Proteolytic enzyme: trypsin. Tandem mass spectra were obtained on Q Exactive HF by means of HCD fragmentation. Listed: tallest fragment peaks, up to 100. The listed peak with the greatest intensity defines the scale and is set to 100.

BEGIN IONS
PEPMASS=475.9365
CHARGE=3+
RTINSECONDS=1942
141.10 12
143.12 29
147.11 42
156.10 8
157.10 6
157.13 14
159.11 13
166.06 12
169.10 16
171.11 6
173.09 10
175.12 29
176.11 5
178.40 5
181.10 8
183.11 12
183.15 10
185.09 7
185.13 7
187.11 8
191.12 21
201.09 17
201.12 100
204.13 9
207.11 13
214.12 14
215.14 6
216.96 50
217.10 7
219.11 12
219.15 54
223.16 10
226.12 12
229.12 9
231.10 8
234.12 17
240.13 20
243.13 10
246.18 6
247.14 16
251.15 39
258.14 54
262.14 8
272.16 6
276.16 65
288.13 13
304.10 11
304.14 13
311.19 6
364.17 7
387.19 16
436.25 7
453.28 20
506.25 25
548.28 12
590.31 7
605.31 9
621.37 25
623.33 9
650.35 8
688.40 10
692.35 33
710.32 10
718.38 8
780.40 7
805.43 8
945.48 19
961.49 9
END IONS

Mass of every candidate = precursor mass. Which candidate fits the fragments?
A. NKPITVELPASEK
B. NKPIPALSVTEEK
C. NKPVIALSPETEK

B - NKPIPALSVTEEK.

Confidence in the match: 99%
Annotation: y1 147.11; b2-NH3 226.12; y2-H2O 258.14; internal ALS 272.16; y2 276.16; b6++ 311.19; y3-H2O 387.19; b4-NH3 436.25; b4 453.28; y4 506.25; y5 605.31; b6 621.37; y6 692.35; y7 805.43